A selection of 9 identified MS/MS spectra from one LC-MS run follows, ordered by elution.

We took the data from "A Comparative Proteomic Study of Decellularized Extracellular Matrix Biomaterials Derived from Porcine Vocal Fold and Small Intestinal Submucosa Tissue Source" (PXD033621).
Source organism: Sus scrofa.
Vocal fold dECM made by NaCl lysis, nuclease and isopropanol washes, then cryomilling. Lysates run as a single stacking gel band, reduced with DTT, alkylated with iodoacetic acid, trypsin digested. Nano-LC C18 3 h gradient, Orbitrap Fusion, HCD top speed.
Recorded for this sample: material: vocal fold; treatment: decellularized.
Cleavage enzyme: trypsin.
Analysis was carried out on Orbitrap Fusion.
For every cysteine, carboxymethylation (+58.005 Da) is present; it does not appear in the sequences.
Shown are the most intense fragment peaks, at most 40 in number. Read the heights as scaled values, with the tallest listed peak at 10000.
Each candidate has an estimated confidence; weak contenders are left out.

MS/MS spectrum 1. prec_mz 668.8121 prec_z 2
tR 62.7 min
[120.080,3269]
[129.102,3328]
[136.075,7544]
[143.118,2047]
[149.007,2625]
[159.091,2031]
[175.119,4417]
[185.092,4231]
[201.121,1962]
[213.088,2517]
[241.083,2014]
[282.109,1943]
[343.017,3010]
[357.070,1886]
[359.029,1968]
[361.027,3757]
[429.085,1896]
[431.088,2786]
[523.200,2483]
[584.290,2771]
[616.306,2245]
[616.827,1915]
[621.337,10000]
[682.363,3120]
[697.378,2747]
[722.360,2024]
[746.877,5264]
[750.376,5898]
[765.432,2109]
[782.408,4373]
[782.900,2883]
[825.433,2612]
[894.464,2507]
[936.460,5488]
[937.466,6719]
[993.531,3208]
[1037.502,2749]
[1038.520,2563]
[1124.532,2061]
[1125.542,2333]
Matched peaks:
- y1, 175.119
- y5, 621.337
- y6, 750.376
- y7, 936.460
- y8, 1037.502
- y9, 1124.532
- b2, 213.088
- b3-H2O, 282.109
- a2, 185.092
- Imm-Y, 136.075
- Imm-W, 159.091
- y9 M+1, 1125.542
Plausible peptides:
1. DPSTWEPVSYR	very strong
Mods: none; Matched intensity: 39%; Stretches of unproven order: D1-P2, P7-Y10

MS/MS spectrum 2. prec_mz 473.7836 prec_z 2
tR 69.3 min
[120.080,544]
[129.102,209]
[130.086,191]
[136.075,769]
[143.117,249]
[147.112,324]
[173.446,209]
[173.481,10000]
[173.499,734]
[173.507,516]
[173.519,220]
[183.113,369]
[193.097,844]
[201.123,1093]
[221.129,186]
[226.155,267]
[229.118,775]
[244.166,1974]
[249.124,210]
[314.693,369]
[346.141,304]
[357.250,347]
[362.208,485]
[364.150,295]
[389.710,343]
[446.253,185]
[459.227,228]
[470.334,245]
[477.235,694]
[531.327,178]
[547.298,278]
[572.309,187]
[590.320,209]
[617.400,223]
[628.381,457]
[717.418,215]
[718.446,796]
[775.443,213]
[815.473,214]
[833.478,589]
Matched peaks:
- y1, 147.112
- y2, 244.166
- y3, 357.250
- y4, 470.334
- y5, 617.400
- y6, 718.446
- y7, 833.478
- b2, 229.118
- b4, 477.235
- b5, 590.320
- y1-H2O, 129.102
- y1-NH3, 130.086
- y2-H2O, 226.155
- y7-H2O, 815.473
- b4-H2O, 459.227
- b5-H2O, 572.309
- a2, 201.123
- internal DTF-H2O, 346.141
- internal TFI, 362.208
- internal DTF, 364.150
- Imm-F, 120.080
Plausible peptides:
1. IDTFIIPK	very strong
Mods: none; Matched intensity: 38%; Stretches of unproven order: none

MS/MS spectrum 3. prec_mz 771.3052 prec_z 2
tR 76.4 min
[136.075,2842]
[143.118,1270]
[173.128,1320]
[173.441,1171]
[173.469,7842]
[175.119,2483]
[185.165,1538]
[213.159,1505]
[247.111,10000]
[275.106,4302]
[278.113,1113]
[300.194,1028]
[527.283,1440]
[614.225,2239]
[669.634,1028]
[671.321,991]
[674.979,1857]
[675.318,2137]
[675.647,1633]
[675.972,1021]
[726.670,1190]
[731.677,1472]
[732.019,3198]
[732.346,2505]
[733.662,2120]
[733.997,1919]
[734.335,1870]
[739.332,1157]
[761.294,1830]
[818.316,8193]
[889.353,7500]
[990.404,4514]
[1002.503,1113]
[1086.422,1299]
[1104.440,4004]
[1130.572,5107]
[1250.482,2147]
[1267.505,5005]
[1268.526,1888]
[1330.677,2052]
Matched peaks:
- y1, 175.119
- y4, 614.225
- y5, 761.294
- y6, 818.316
- y7, 889.353
- y8, 990.404
- y9, 1104.440
- y10, 1267.505
- b2, 275.106
- y10-NH3, 1250.482
- a2, 247.111
- internal YN, 278.113
- Imm-Y, 136.075
Plausible peptides:
1. CIYNTAGFYCDR	very strong
Mods: only the fixed ones; Matched intensity: 52%; Stretches of unproven order: C1-I2, Y9-D11

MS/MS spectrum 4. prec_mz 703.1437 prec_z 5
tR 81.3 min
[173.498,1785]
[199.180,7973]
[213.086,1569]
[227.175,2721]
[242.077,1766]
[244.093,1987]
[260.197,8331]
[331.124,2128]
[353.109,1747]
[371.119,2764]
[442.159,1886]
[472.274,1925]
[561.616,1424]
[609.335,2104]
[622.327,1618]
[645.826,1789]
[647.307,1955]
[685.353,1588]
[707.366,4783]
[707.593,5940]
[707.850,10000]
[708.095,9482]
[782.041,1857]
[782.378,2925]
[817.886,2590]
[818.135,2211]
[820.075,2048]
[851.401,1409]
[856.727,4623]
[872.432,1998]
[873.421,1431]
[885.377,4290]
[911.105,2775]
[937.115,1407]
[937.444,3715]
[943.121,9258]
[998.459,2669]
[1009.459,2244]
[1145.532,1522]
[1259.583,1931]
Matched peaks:
- y2, 260.197
- y4, 472.274
- y5, 609.335
- y7, 885.377
- y8, 998.459
- y9, 1145.532
- y10, 1259.583
- y17 2+, 1009.459
- y20 3+, 782.041
- y23 3+, 872.432
- y25 3+, 943.121
- b2, 227.175
- b7, 685.353
- a2, 199.180
- internal PD, 213.086
- internal QD, 244.093
- internal QDS, 331.124
- y20 3+ M+1, 782.378
Plausible peptides:
1. LLQDSGAPDGTLNVIHGQHEAVNFICDHPDIK	strong
Mods: only the fixed ones; Matched intensity: 46%; Stretches of unproven order: Q3-A7, P8-D9, G10-L12, N13-I15, H16-V22, C26-D27, P29-D30, I31-K32

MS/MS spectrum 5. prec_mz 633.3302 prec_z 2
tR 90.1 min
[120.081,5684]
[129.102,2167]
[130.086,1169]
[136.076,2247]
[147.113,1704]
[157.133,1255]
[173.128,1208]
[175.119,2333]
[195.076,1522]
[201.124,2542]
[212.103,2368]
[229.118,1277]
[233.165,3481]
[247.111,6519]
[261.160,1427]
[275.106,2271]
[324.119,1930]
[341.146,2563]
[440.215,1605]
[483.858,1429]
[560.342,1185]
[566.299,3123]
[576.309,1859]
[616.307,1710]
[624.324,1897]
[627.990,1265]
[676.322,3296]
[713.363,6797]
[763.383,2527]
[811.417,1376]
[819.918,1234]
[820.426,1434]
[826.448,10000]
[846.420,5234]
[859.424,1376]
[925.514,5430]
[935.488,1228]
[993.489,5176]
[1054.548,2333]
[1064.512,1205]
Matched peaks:
- y1, 175.119
- y4, 566.299
- y5, 713.363
- y6, 826.448
- y7, 925.514
- y8, 1054.548
- y9 2+, 576.309
- b2, 212.103
- b3, 341.146
- b4, 440.215
- b2-NH3, 195.076
- b3-NH3, 324.119
- prec-H2O 2+, 624.324
- internal EV-CO, 201.124
- internal EV, 229.118
- internal LF-CO, 233.165
- internal LF, 261.160
- Imm-F, 120.081
- Imm-Y, 136.076
Plausible peptides:
1. NPEVLFYLDR	very strong
Mods: none; Matched intensity: 57%; Stretches of unproven order: Y7-D9

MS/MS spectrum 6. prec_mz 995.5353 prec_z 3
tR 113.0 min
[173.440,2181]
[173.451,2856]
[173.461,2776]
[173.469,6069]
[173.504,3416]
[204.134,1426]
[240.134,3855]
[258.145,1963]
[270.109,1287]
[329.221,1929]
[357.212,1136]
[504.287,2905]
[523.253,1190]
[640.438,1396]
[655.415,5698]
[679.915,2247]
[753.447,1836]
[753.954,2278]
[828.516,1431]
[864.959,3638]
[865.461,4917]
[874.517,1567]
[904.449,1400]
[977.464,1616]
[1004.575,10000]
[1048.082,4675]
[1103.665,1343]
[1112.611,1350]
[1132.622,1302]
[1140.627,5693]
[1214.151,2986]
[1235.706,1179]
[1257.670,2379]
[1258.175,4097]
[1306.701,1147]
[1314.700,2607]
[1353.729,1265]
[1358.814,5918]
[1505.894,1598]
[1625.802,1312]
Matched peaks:
- y6, 655.415
- y13, 1358.814
- y13 2+, 679.915
- y14, 1505.894
- y14 2+, 753.447
- y16 2+, 874.517
- y18 2+, 1004.575
- y19 2+, 1048.082
- y21 2+, 1140.627
- y22 2+, 1214.151
- y23 2+, 1257.670
- y24 2+, 1314.700
- b3, 258.145
- b4, 357.212
- b10, 977.464
- b3-H2O, 240.134
- a4, 329.221
- y14 2+ M+1, 753.954
- y23 2+ M+1, 1258.175
Plausible peptides:
1. VSAVNSFGQSPYLEFPGTVHLVPQLAVK	strong
Mods: none; Matched intensity: 58%; Stretches of unproven order: V1-A3, G8-Q9, P11-Y12, L13-E14, P16-V22, P23-K28

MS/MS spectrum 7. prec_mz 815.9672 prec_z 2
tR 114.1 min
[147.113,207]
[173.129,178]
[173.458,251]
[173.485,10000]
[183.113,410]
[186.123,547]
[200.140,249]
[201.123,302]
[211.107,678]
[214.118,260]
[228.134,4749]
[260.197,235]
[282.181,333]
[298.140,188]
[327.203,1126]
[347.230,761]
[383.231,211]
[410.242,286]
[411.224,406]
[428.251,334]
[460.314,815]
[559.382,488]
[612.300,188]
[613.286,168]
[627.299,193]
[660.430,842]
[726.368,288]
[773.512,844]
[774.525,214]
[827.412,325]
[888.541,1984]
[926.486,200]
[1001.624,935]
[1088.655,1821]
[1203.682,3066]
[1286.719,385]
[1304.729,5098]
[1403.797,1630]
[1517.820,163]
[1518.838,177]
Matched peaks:
- y1, 147.113
- y2, 260.197
- y3, 347.230
- y4, 460.314
- y5, 559.382
- y6, 660.430
- y7, 773.512
- y8, 888.541
- y9, 1001.624
- y10, 1088.655
- y11, 1203.682
- y12, 1304.729
- y13, 1403.797
- b2, 228.134
- b3, 327.203
- b4, 428.251
- y12-H2O, 1286.719
- b2-NH3, 211.107
- b4-H2O, 410.242
- b4-NH3, 411.224
- b6-H2O, 612.300
- b6-NH3, 613.286
- b7-NH3, 726.368
- a2, 200.140
- internal VT-CO, 173.129
- internal VT-H2O, 183.113
- internal NV-CO, 186.123
- internal VT, 201.123
- internal NV, 214.118
Plausible peptides:
1. INVTDSLDLTVLSIK	very strong
Mods: none; Matched intensity: 70%; Stretches of unproven order: I1-N2

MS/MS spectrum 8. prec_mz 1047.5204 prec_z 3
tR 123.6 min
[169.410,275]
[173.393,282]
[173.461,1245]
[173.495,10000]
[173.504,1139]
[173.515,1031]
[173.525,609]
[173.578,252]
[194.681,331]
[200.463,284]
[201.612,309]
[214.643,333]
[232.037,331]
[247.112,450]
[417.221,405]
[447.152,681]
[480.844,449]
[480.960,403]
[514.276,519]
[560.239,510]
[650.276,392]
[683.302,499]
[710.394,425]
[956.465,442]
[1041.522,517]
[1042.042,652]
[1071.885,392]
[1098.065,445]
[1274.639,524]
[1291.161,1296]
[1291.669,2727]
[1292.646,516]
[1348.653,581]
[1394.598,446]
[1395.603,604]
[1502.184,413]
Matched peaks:
- y4, 417.221
- y5, 514.276
- y7, 710.394
- y12, 1274.639
- y17 2+, 956.465
- y19 2+, 1041.522
- y20 2+, 1098.065
- y24 2+, 1291.161
- y25 2+, 1348.653
- b5, 560.239
- a2, 247.112
- y24 2+ M+1, 1291.669
Plausible peptides:
1. ICGLDPTSTLGIYFEVVNQHNAPVPQGGR	strong
Mods: only the fixed ones; Matched intensity: 29%; Stretches of unproven order: I1-L4, P6-T9, G11-I12, Y13-V17, N18-A22, P23-V24, Q26-R29

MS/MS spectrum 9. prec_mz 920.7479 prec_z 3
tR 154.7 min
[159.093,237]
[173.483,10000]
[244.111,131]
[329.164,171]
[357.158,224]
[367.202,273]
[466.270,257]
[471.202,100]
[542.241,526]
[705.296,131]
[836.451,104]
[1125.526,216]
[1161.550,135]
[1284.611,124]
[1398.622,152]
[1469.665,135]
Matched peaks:
- y3, 367.202
- y4, 466.270
- y8, 836.451
- y10, 1125.526
- y13, 1398.622
- y14, 1469.665
- b3, 357.158
- b4, 471.202
- b5, 542.241
- b6, 705.296
- a3, 329.164
- Imm-W, 159.093
Plausible peptides:
1. (ac)-AGWNAYIDNLMADGTCQDAAIVGYK	strong
Mods: acetylation on the N-terminus; Matched intensity: 20%; Stretches of unproven order: A1-W3, I7-M11, D13-T15, C16-Q17, D18-I21, G23-K25